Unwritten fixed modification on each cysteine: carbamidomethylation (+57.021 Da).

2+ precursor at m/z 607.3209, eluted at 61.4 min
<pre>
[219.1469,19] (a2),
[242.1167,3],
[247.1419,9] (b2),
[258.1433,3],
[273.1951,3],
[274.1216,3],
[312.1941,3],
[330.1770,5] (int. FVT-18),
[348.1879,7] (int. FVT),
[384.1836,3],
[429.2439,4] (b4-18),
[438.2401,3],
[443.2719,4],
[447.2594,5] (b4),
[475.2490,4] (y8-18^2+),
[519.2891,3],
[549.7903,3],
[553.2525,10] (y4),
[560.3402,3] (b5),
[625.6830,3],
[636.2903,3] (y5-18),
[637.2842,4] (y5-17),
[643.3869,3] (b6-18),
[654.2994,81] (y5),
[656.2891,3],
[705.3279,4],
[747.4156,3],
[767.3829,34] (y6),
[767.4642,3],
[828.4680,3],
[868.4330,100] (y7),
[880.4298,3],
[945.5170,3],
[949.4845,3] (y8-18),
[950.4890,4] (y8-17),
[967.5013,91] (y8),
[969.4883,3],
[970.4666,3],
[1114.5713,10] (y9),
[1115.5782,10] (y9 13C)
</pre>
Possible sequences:
- VFVTLTCAFR | high
Mass error: -4.3 ppm; Bonds covered: 6 of 9; Taxon: Homo sapiens; Order taken from the database: C7-R10

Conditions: The sample was obtained from Homo sapiens. Conditions of this sample: material: esophagogastric junction tissue. The proteins underwent trypsin digestion. Spectrometer: autoflex.